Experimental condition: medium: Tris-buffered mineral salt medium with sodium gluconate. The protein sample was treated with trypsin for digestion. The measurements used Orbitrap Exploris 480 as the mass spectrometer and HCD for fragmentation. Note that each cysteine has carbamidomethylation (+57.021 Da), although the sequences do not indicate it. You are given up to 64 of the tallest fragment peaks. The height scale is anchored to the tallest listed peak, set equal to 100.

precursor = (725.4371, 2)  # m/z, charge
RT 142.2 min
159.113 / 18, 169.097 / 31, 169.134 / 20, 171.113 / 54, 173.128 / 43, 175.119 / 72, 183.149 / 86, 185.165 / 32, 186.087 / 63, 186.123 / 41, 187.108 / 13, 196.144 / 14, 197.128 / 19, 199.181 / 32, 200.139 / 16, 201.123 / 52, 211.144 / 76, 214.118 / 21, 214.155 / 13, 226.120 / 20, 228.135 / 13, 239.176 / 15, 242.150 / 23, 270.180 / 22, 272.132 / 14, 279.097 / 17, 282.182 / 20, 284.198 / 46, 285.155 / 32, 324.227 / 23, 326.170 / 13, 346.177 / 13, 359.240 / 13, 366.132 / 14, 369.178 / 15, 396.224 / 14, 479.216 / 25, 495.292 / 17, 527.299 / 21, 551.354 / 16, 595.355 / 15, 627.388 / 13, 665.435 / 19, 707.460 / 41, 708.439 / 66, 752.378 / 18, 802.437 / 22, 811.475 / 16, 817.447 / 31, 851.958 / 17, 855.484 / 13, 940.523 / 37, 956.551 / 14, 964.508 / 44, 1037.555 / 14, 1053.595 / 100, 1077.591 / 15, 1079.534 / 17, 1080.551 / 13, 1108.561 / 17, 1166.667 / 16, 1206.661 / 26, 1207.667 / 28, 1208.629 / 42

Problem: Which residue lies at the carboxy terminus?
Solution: Arginine, symbol R.

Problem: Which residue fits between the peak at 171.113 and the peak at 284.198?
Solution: For a gap of 113.085, the match is leucine or isoleucine (L/I), with residue mass 113.084.

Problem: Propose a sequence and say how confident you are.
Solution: GLILPTEVLELPR
Posterior probability: 0.99

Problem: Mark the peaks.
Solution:
| m/z | ion |
|---|---|
| 175.119 | y1 |
| 627.388 | y5 |
| 855.484 | y7 |
| 956.551 | y8 |
| 1053.595 | y9 |
| 527.299 | y9 2+ |
| 1166.667 | y10 |
| 171.113 | b2 |
| 284.198 | b3 |
| 708.439 | y6-H2O |
| 324.227 | int ILP |

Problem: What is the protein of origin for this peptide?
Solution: Methionyl-tRNA formyltransferase (fmt, Q1LHE0), residues 115 to 127.

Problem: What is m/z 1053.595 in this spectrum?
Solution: The signal at m/z 1053.595 is annotated y9: the last 9 residues (PTEVLELPR), charge 1+.

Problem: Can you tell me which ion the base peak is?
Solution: Ion: y9. m/z: 1053.595. Corresponds to the last 9 residues (PTEVLELPR), charge 1+.

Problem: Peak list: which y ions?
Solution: y1, y5, y7, y8, y9 and y10.